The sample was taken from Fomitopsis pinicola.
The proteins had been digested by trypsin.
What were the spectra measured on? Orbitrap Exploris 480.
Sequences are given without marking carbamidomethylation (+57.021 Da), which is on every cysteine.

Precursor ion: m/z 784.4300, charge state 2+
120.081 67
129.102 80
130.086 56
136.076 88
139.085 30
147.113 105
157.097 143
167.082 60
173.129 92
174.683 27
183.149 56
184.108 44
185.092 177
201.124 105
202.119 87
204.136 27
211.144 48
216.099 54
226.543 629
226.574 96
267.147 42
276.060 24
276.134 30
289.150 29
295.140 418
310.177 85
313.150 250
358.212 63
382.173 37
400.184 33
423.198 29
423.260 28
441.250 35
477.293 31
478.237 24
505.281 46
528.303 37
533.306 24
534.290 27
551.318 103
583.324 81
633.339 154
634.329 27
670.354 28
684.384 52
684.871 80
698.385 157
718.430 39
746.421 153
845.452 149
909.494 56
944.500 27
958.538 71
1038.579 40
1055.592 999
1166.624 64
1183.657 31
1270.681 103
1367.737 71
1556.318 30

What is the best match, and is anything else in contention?
LSPSQPLFFQLYK
Confidence: 0.99

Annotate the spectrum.
147.113 is y1 +K, 310.177 is y2 +Y, 423.260 is y3 +L, 551.318 is y4 +Q, 698.385 is y5 +F, 845.452 is y6 +F, 958.538 is y7 +L, 1055.592 is y8 +P, 528.303 is y8++, 1183.657 is y9 +Q, 1270.681 is y10 +S, 1367.737 is y11 +P, 201.124 is b2 +LS, 129.102 is y1-H2O, 130.086 is y1-NH3, 533.306 is y4-H2O, 534.290 is y4-NH3, 1038.579 is y8-NH3, 1166.624 is y9-NH3, 173.129 is a2, 157.097 is int(SP-CO), 167.082 is int(SP-H2O), 183.149 is int(PL-CO), 185.092 is int(SP), 211.144 is int(PL), 216.099 is int(SQ), 276.134 is int(FQ), 295.140 is int(PSQ-H2O), 313.150 is int(PSQ), 358.212 is int(PLF), 400.184 is int(SPSQ), 505.281 is int(PLFF), 633.339 is int(PLFFQ), 670.354 is int(PSQPLF), 746.421 is int(PLFFQL), 120.081 is immonium F, 136.076 is immonium Y

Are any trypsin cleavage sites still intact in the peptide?
None.

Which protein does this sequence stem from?
Uncharacterized protein (DAEQUDRAFT_659124, A0A165UDH0, Daedalea quercina), residues 229 to 241 (shared; other genes: 1).